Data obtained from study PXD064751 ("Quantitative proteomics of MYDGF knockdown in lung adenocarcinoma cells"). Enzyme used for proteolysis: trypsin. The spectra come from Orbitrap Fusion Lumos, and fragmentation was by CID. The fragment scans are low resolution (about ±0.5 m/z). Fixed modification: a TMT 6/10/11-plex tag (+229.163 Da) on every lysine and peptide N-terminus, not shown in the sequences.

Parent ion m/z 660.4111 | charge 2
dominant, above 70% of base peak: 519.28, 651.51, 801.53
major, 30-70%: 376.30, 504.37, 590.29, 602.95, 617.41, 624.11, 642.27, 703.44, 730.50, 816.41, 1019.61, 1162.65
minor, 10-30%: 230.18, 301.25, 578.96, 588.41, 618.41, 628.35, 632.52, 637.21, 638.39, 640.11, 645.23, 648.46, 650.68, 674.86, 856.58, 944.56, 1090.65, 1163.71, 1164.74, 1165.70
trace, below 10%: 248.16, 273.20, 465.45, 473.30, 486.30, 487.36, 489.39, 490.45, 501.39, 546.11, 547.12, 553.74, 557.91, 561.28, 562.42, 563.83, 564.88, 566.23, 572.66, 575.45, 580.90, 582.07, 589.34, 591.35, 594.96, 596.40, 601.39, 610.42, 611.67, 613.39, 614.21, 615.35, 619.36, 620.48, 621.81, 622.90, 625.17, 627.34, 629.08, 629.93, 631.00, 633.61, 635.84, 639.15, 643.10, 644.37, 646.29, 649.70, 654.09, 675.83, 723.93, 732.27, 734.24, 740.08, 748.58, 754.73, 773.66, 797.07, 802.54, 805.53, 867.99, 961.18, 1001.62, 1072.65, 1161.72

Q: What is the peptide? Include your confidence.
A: AW[Dioxidation]ALLQK, high, 90%

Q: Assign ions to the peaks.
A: 273.20 (a1+); 301.25 (b1+); 376.30 (y1+); 486.30 (y2-H2O+); 487.36 (y2-NH3+); 504.37 (y2+); 519.28 (b2+); 562.42 (a3+); 590.29 (b3+); 591.35 (b3+ iso1); 617.41 (y3+); 618.41 (y3+ iso1); 651.51 (precursor-H2O++); 703.44 (b4+); 730.50 (y4+); 801.53 (y5+); 802.54 (y5+ iso1); 816.41 (b5+); 944.56 (b6+); 1001.62 (y6-H2O+); 1019.61 (y6+)

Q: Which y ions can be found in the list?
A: y1, y2, y3, y4, y5 and y6.

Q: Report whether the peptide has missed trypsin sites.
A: Count: 0.